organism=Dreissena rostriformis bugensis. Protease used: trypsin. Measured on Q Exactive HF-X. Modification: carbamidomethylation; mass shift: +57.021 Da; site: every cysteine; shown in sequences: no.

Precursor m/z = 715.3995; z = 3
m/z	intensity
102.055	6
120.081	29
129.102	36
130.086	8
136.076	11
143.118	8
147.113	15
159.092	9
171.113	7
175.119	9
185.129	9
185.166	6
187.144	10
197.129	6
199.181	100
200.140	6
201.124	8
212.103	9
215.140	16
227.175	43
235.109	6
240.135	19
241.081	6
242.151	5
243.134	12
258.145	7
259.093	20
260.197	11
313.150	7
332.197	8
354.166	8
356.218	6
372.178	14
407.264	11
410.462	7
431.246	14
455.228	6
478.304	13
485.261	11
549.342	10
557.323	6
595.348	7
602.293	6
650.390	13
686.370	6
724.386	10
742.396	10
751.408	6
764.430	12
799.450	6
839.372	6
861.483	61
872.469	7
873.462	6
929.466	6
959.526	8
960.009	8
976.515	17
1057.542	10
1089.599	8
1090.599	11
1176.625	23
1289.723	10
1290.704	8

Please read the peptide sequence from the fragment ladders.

Neutral mass 2143.177 Da (precursor m/z 715.3995, 3+).

y ions: C-terminus first, starting mass water plus a proton (19.018):
y1 147.113: +128.095 = K
y2 260.197: +113.084 = L/I
y3 407.264: +147.067 = F
y4 478.304: +71.040 = A
y5 549.342: +71.038 = A
y6 650.390: +101.048 = T
y7 764.430: +114.040 = N
y8 861.483: +97.053 = P
y9 976.515: +115.032 = D
y10 1089.599: +113.084 = L/I
y11 1176.625: +87.026 = S
y12 1289.723: +113.098 = L/I
Last y ion to whole peptide (MH+): 854.46 = a gap that this step does not resolve

b series read N-terminus first; origin at a proton (1.007):
b2 227.175: +226.168 = perhaps L/I + L/I
b3 356.218: +129.043 = E
b4 485.261: +129.043 = E

Between the cleavages of b 485.261 and y 1289.723, by the precursor mass: 370.21 = a gap that this step does not resolve

Combined: {226.168}EE{370.21}LSLDPNTAAFLK. These steps give only the mass of each gap. L is written for L/I.

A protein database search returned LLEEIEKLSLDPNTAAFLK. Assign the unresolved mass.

226.168 Da is LL, whose residues add up to 226.168.
370.21 Da is IEK, whose residues add up to 370.222.
Its calculated mass is 2143.178 Da, and the precursor gives 2143.177.

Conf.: 0.99
Assignments: 102.055 is imm. E, 120.081 is imm. F, 129.102 is y1-H2O, 130.086 is y1-NH3, 147.113 is y1, 199.181 is a2, 201.124 is internal-LS, 212.103 is internal-PN, 215.140 is internal-LE-CO, 227.175 is b2, 240.135 is internal-EK-H2O, 241.081 is internal-EE-H2O, 243.134 is internal-LE, 258.145 is internal-EK, 259.093 is internal-EE, 260.197 is y2, 313.150 is internal-PNT, 332.197 is internal-AFL, 354.166 is internal-LEE-H2O, 356.218 is b3, 372.178 is internal-LEE, 407.264 is y3, 431.246 is y8 2+, 455.228 is internal-PNTAA, 478.304 is y4, 485.261 is b4, 549.342 is y5, 602.293 is internal-PNTAAF, 650.390 is y6, 764.430 is y7, 861.483 is y8, 976.515 is y9, 1089.599 is y10, 1090.599 is y10 13C, 1176.625 is y11, 1289.723 is y12